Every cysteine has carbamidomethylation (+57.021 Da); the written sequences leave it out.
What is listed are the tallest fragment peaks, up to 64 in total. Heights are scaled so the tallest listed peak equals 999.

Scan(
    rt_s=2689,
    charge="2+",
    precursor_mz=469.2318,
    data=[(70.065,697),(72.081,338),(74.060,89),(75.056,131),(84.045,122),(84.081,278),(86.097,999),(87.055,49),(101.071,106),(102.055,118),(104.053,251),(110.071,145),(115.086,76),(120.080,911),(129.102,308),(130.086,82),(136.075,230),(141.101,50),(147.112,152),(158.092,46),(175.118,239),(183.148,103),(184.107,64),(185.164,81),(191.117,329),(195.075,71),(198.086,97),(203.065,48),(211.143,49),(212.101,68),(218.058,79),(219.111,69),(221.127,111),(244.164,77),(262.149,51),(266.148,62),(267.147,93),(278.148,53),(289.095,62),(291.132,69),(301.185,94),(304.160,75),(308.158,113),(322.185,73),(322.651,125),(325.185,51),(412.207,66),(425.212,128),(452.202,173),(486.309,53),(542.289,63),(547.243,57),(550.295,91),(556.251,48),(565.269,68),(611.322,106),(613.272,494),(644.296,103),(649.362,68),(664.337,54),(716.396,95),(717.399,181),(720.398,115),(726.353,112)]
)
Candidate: NPLGMYSR [99%]
Modifications: none
Molecular formula: C40H64N12O12S
Monoisotopic mass: 936.4487 Da
Matched intensity: 39%
Bonds covered: 7 of 7
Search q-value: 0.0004
Neutral mass: 936.449 Da
Residues the ladder does not order: none
Marked peaks:
175.118: y1
262.149: y2
425.212: y3
556.251: y4
613.272: y5
726.353: y6
412.207: y7++
212.101: b2
325.185: b3
158.092: y1-NH3
195.075: b2-NH3
308.158: b3-NH3
87.055: a1
184.107: a2
70.065: imm(P)
86.097: imm(L/I)
104.053: imm(M)
136.075: imm(Y)

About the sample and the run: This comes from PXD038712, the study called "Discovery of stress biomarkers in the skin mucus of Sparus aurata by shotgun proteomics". Source species: Sparus aurata. Protease used: trypsin. Data acquired on Q Exactive.